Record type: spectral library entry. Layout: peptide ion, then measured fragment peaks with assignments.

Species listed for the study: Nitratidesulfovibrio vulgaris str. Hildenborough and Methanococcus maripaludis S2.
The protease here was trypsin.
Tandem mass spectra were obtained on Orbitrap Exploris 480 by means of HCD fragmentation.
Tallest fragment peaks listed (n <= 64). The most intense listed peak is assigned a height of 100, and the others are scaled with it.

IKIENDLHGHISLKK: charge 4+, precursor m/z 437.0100
102.06 11 E immonium
110.07 14 H immonium
120.08 71
129.07 5
129.10 100 y1-H2O
130.09 12 y1-NH3
147.11 26 y1
171.11 6
175.12 6
185.09 6
197.13 40
197.17 5
215.14 8
225.12 5
226.16 4
242.19 8 b2
243.13 7
244.17 36
249.13 5
277.12 14
315.67 8
324.67 35
351.21 5
354.22 12
355.20 15
372.23 11
375.20 34
391.75 4 y7(2+)
398.57 18
401.29 6
405.18 6
413.71 5
425.23 7
432.75 4 parent-NH3(4+)
460.28 12 y8(2+)
472.32 10
475.33 11 y4
483.26 12
498.23 5
501.27 41
508.77 4
516.82 7 y9(2+)
538.97 5
539.32 6
544.65 10 y14(3+)
545.31 16
548.82 31
565.31 5
573.28 21
574.29 4
597.35 7
600.30 5
622.84 6 y11-NH3(2+)
631.36 19 y11(2+)
648.34 42
656.35 7
686.87 13 y12-H2O(2+)
687.36 9 y12-NH3(2+)
695.88 25 y12(2+)
713.39 5 b6
752.42 8 y13(2+)
759.34 12
782.49 8 y7
919.54 4 y8
Confidence in the match: 99%

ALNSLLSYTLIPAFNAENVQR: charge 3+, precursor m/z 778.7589
120.08 13 F immonium
129.10 29
136.08 12 Y immonium
141.10 15 int(PA-CO)
143.12 6
157.13 16 a2
169.10 21 int(PA)
173.13 8 int(SL-CO)
175.12 10 y1
185.13 11 b2
186.12 14
187.15 5 int(TL-CO)
201.12 13 int(SL)
215.14 5 int(TL)
299.17 5 b3
303.18 7 y2
315.17 5
316.17 6 int(PAF)
368.19 6 b4-H2O
386.20 7 b4
447.23 8
465.24 6 int(LSYT)
471.29 5 a5
478.30 6
481.28 5 b5-H2O
482.27 5 b5-NH3
499.29 9 b5
516.29 8 y4
560.31 7
564.78 9 y10-NH3(2+)
573.29 44 y10(2+)
612.37 7 b6
645.33 16 y5
699.41 5 b7
716.37 20 y6
733.37 6
762.40 6
830.42 28 y7
845.45 6 b8-NH3
861.45 5
884.51 5
896.99 6
900.47 5
927.50 5
928.49 7
945.51 16 b9-H2O
946.51 16 b9-H2O iso1
947.50 9
963.52 6 b9
971.53 6
977.48 27 y8
1005.56 6
1041.57 6
1042.55 7
1048.52 14 y9
1049.52 14 y9 iso1
1058.60 9 b10-H2O
1059.58 8 b10-NH3
1061.54 9
1062.05 13
1128.56 11 y10-NH3
1145.57 91 y10
1146.57 100 y10 iso1
1259.66 6
Confidence in the match: 99%

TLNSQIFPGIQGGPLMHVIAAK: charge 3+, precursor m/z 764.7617
101.07 12 Q immonium
120.08 6 F immonium
155.08 9 int(PG)
171.15 11
175.12 10
187.14 65 a2
202.08 8 int(NS)
215.14 25 b2
216.10 10 int(SQ)
217.14 19
218.15 6 y2
245.13 19
268.17 6 int(PGI)
289.19 13 y3
329.18 19 b3
330.14 17 int(NSQ)
358.22 6
396.23 13 int(PGIQ)
401.29 7
402.27 11 y4
415.23 10 int(IFPG)
416.22 6 b4
443.23 16 int(LNSQ)
487.26 11
526.26 9 b5-H2O
530.34 7
544.28 15
586.33 6
587.35 87
602.84 8
611.34 8 y12(2+)
636.36 8
638.42 9
657.36 18 b6
658.39 81
660.00 7
666.01 31
672.01 15
695.69 8
736.42 6 y15-NH3(2+)
744.92 100 y15(2+)
757.46 68
769.44 8 y7
818.46 54 y16(2+)
856.53 44
875.50 6
876.46 7
906.47 7
915.48 7
955.60 15
956.99 8
979.58 12 y9
1007.52 17
1034.03 7
1036.60 9 y10
1043.04 9
1052.04 19
1087.57 8
1093.62 35 y11
1101.58 15
1102.07 11
1204.66 11 y12-NH3
1221.68 15 y12
1488.85 21 y15
Confidence in the match: 99%